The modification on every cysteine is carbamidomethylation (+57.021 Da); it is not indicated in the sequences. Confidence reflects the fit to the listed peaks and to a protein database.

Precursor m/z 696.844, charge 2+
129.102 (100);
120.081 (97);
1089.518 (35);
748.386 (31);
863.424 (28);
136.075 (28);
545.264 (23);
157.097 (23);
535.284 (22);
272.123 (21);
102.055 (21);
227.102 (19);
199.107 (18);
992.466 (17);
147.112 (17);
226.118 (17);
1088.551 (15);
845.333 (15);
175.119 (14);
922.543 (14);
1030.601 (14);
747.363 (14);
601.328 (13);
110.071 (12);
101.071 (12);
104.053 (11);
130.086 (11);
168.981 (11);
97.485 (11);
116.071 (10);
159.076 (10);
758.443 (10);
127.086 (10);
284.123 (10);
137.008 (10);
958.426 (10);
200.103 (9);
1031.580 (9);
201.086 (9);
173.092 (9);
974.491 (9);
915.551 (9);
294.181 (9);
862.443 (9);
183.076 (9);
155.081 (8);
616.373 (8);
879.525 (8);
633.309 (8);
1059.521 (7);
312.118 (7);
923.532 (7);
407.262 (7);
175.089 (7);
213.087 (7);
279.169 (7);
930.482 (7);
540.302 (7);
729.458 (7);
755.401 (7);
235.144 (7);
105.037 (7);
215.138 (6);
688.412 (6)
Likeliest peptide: GVFPEN[Deamidated]FTERVP
Certainty: secure
Mods: deamidation on N6
Molecular formula: C64H93N15O20
Calculated mass: 1391.6721 Da
Matched intensity: 39%
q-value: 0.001
Order not fixed by the main ion series: G1-V2, N6-F7, T8-R10
Peak identities:
imm(E): 102.055
y1: 116.071
imm(F): 120.081
a2: 129.102
b2: 157.097
y2: 215.138
y9(2+): 545.264
y5: 601.328
y7: 863.424
y8: 992.466
y9: 1089.518

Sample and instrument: The study's record names Macaca mulatta and Rattus norvegicus. Experimental condition: material: dorsolateral prefrontal cortex; time: 19.5 years of age; age group: aged, low tau phosphorylation; extract: heat-stable fraction, total lysate (unenriched). Proteolytic enzyme: trypsin. Note that the instrument was Q Exactive.